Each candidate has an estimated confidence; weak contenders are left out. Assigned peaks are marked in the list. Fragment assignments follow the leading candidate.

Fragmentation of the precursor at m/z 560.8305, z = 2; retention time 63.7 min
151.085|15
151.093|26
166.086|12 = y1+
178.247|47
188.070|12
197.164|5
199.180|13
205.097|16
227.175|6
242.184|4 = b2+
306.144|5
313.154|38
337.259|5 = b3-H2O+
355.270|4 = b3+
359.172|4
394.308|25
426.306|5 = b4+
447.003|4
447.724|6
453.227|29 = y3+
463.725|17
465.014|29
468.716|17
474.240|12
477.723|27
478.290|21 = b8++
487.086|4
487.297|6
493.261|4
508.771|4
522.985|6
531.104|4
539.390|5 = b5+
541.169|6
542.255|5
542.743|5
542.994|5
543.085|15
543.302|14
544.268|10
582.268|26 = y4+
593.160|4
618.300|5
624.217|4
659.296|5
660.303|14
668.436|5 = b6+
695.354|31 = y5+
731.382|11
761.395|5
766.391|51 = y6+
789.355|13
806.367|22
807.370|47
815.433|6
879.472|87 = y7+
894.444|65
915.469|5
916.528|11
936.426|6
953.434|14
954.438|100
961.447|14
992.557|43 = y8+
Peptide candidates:
1. KILAIEMRF, 0.99
Molecular formula: C52H89N13O12S
Calculated mass: 1119.6474 Da
Intensity explained: 30%
Bond coverage: 7 of 8
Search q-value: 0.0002
Species: Homo sapiens
Observed mass: 1119.646 Da
Probably co-isolated: ASKEQDFFF/2 at m/z 559.76, with y2+ at 313.154, b5+ at 544.268, b6+ at 659.296, b7+ at 806.367, b8+ at 953.434

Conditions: The sample under study is from Homo sapiens. Recorded for this sample: material: CD34-enriched hematopoietic progenitor cells from mobilized blood; clinical group: benign (no hematological malignancy); extract: HLA class I peptides (W6/32 immunoaffinity); method: nano-LC-MS/MS, Orbitrap Fusion Lumos, CID, positive. Data were acquired on peptides that had not been treated with a protease. Fragmentation was done with CID.